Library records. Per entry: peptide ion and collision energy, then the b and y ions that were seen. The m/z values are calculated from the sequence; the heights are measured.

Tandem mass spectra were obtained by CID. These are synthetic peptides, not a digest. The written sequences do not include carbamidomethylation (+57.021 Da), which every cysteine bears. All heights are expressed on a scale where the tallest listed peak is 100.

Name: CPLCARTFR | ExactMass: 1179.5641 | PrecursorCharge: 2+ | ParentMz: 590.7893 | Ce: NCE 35
Product m/z	I(rel)	label
175.119	36	y1
258.091	16	b2
290.172	7	y4²⁺
322.187	20	y2
371.175	85	b3
405.706	28	y6²⁺
423.235	57	y3
430.199	20	b7²⁺
462.248	100	y7²⁺
510.774	37	y8²⁺
531.205	27	b4
579.336	11	y4
602.242	11	b5
650.373	19	y5
758.344	37	b6
810.404	24	y6
859.391	23	b7
923.488	28	y7
1006.460	100	b8

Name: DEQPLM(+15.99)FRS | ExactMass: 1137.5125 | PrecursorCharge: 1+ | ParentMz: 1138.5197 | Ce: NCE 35
Product m/z	I(rel)	label
373.135	1	b3
409.219	2	y3
470.188	1	b4
556.255	1	y4
583.272	1	b5
669.339	1	y5
730.308	1	b6
766.392	4	y6
877.376	8	b7
894.450	38	y7
1023.493	100	y8
1033.477	15	b8

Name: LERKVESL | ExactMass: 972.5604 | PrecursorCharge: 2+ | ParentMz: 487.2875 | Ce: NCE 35
Product m/z	I(rel)	label
219.134	19	y2
243.134	6	b2
264.169	1	b4²⁺
288.174	1	y5²⁺
313.703	3	b5²⁺
348.177	3	y3
366.224	40	y6²⁺
378.224	20	b6²⁺
399.235	22	b3
421.740	46	b7²⁺
430.745	100	y7²⁺
447.245	3	y4
527.330	9	b4
575.340	4	y5
626.398	22	b5
731.441	8	y6
755.441	40	b6
842.473	4	b7
860.484	5	y7

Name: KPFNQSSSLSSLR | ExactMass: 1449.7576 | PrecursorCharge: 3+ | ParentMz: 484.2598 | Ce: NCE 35
Product m/z	I(rel)	label
144.605	1	y2²⁺
175.119	2	y1
187.115	1	b3²⁺
188.121	1	y3²⁺
226.155	2	b2
231.637	2	y4²⁺
244.137	1	b4²⁺
288.179	11	y5²⁺
288.203	11	y2
308.166	2	b5²⁺
331.695	6	y6²⁺
351.682	12	b6²⁺
373.223	2	b3
375.211	28	y7²⁺
375.235	28	y3
395.198	7	b7²⁺
418.727	2	y8²⁺
438.714	12	b8²⁺
462.267	100	y4
487.266	3	b4
495.256	22	b9²⁺
538.772	19	b10²⁺
539.778	3	y10²⁺
575.351	21	y5
582.288	3	b11²⁺
613.312	2	y11²⁺
615.325	3	b5
638.830	2	b12²⁺
662.383	21	y6
702.357	4	b6
749.415	10	y7
789.389	7	b7
836.447	2	y8
876.421	7	b8
989.505	1	b9
1163.569	1	b11

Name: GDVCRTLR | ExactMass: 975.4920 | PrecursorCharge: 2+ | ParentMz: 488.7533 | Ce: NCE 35
Product m/z	I(rel)	label
173.056	1	b2
175.119	6	y1
272.124	4	b3
273.180	1	y4²⁺
288.203	3	y2
294.632	1	b5²⁺
345.155	2	b6²⁺
353.195	2	y5²⁺
389.251	5	y3
402.729	100	y6²⁺
432.155	9	b4
460.243	16	y7²⁺
545.352	2	y4
588.256	5	b5
689.304	4	b6
705.382	1	y5
802.388	6	b7
804.451	1	y6

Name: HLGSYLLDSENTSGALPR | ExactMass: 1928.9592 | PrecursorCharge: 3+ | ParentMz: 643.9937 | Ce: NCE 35
Product m/z	I(rel)	label
193.132	1	y3²⁺
198.106	1	b4²⁺
251.150	2	b2
272.172	76	y2
300.677	1	y6²⁺
308.172	1	b3
336.179	1	b6²⁺
351.201	2	y7²⁺
385.256	52	y3
392.721	6	b7²⁺
395.204	1	b4
408.222	3	y8²⁺
450.235	3	b8²⁺
456.293	10	y4
472.743	1	y9²⁺
493.751	9	b9²⁺
513.314	47	y5
516.259	5	y10²⁺
558.267	13	b5
558.272	13	b10²⁺
573.773	2	y11²⁺
600.346	40	y6
615.293	10	b11²⁺
630.315	2	y12²⁺
665.817	40	b12²⁺
671.351	18	b6
686.857	3	y13²⁺
701.394	16	y7
709.333	31	b13²⁺
737.844	9	b14²⁺
768.389	1	y14²⁺
773.363	100	b15²⁺
784.435	16	b7
815.437	23	y8
840.415	1	y16²⁺
878.431	2	b17²⁺
899.462	17	b8
944.480	3	y9
986.494	5	b9
1031.512	2	y10
1115.537	7	b10
1146.539	2	y11
1229.580	5	b11
1259.623	1	y12
1330.627	1	b12
1417.659	1	b13
1545.718	1	b15

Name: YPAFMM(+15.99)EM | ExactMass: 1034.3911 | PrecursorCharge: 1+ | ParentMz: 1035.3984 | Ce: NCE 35
Product m/z	I(rel)	label
332.160	5	b3
426.136	20	y3
479.229	16	b4
557.177	22	y4
610.269	47	b5
704.245	25	y5
757.305	59	b6
775.282	8	y6
872.335	36	y7
886.347	100	b7

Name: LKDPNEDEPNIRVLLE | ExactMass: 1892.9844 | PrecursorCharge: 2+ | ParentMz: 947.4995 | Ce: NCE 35
Product m/z	I(rel)	label
357.213	32	b3
374.229	2	y3
454.266	3	b4
471.214	1	b8²⁺
473.297	2	y4
477.293	1	y8²⁺
519.741	1	b9²⁺
568.309	3	b5
599.327	1	y10²⁺
629.398	31	y5
697.352	22	b6
720.870	1	y12²⁺
742.482	9	y6
760.889	20	b13²⁺
769.396	61	y13²⁺
812.378	63	b7
817.431	54	b14²⁺
826.910	8	y14²⁺
856.525	13	y7
873.973	93	b15²⁺
890.957	16	y15²⁺
941.421	3	b8
953.578	59	y8
1038.474	1	b9
1082.620	83	y9
1152.517	3	b10
1197.647	35	y10
1265.601	12	b11
1326.690	12	y11
1421.702	5	b12
1440.733	6	y12
1520.770	7	b13
1537.786	100	y13
1633.854	1	b14
1652.813	30	y14
1746.938	1	b15

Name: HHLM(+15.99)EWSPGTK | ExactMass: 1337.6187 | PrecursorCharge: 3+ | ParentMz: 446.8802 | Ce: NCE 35
Product m/z	I(rel)	label
138.066	1	b2²⁺
147.113	1	y1
153.095	1	y3²⁺
194.608	1	b3²⁺
201.621	4	y4²⁺
245.137	3	y5²⁺
248.160	1	y2
268.126	24	b4²⁺
275.125	15	b2
305.182	3	y3
332.647	29	b5²⁺
338.177	6	y6²⁺
388.209	12	b3
402.235	53	y4
425.687	100	b6²⁺
469.203	24	b7²⁺
476.216	9	y8²⁺
489.267	63	y5
517.729	1	b8²⁺
532.758	10	y9²⁺
535.245	9	b4
546.240	1	b9²⁺
596.764	11	b10²⁺
601.287	2	y10²⁺
664.287	24	b5
675.346	22	y6
804.389	17	y7
850.366	2	b6
937.398	3	b7
951.424	1	y8
1091.473	1	b9

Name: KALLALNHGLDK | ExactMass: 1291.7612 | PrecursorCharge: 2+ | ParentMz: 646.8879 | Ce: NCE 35
Product m/z	I(rel)	label
200.139	3	b2
262.140	6	y2
313.223	9	b3
342.177	1	y6²⁺
375.224	2	y3
398.719	4	y7²⁺
426.307	21	b4
431.269	3	b8²⁺
432.245	18	y4
434.238	3	y8²⁺
459.780	5	b9²⁺
490.780	5	y9²⁺
497.345	19	b5
516.322	8	b10²⁺
547.322	20	y10²⁺
569.304	16	y5
573.835	70	b11²⁺
582.840	100	y11²⁺
610.429	19	b6
683.347	25	y6
724.472	6	b7
796.431	37	y7
861.531	12	b8
867.468	62	y8
918.552	5	b9
980.552	31	y9
1031.636	16	b10
1093.636	18	y10
1146.663	23	b11
1164.674	21	y11

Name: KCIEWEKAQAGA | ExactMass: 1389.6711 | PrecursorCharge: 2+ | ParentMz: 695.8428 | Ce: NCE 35
Product m/z	I(rel)	label
218.114	3	y3
289.133	10	b2
346.172	1	y4
402.217	12	b3
417.209	7	y5
423.694	5	b6²⁺
430.717	12	y8²⁺
523.260	17	b8²⁺
531.260	26	b4
545.304	29	y6
551.780	4	y10²⁺
587.290	32	b9²⁺
622.808	33	b10²⁺
631.795	18	y11²⁺
651.319	100	b11²⁺
674.347	31	y7
717.339	24	b5
846.381	38	b6
860.426	31	y8
974.476	15	b7
989.469	32	y9
1045.514	13	b8
1102.553	34	y10
1173.572	6	b9
1262.583	32	y11

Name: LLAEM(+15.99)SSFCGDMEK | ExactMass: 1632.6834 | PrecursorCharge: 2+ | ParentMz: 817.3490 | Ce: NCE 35
Product m/z	I(rel)	label
276.155	23	y2
298.213	10	b3
407.196	8	y3
427.255	12	b4
443.675	6	y7²⁺
487.191	13	y8²⁺
522.223	11	y4
574.291	100	b5
579.244	41	y5
661.323	23	b6
668.746	18	y11²⁺
704.265	80	y12²⁺
739.275	60	y6
748.355	15	b7
886.343	30	y7
895.423	5	b8
973.375	34	y8
1055.454	13	b9
1060.407	60	y9
1112.475	6	b10
1207.443	15	y10
1227.502	13	b11
1336.485	3	y11
1358.542	17	b12
1407.522	37	y12
1487.585	17	b13

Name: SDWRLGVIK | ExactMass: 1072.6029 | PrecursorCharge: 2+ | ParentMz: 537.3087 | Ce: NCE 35
Product m/z	I(rel)	label
203.066	1	b2
260.197	2	y2
329.669	1	b5²⁺
343.240	1	y6²⁺
358.180	1	b6²⁺
359.265	1	y3
389.146	1	b3
407.714	1	b7²⁺
416.287	1	y4
436.279	100	y7²⁺
464.256	1	b8²⁺
529.371	4	y5
545.247	1	b4
658.331	1	b5
685.472	1	y6
715.352	1	b6
814.421	8	b7
871.551	1	y7
927.505	10	b8
986.578	1	y8

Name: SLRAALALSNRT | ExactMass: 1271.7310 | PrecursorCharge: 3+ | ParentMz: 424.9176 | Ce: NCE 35
Product m/z	I(rel)	label
120.066	1	y1
179.116	1	b3²⁺
195.608	1	y3²⁺
201.123	1	b2
214.634	1	b4²⁺
239.124	6	y4²⁺
250.153	1	b5²⁺
276.167	2	y2
295.666	39	y5²⁺
306.695	9	b6²⁺
331.185	12	y6²⁺
342.214	30	b7²⁺
357.224	2	b3
387.727	2	y7²⁺
390.210	35	y3
398.756	100	b8²⁺
428.262	4	b4
442.272	18	b9²⁺
477.242	99	y4
499.293	7	b10²⁺
499.299	7	b5
536.815	2	y10²⁺
577.344	11	b11²⁺
590.326	26	y5
593.357	1	y11²⁺
612.383	23	b6
661.363	5	y6
683.420	46	b7
774.447	1	y7
796.504	3	b8
845.484	1	y8
883.536	1	b9
916.521	1	y9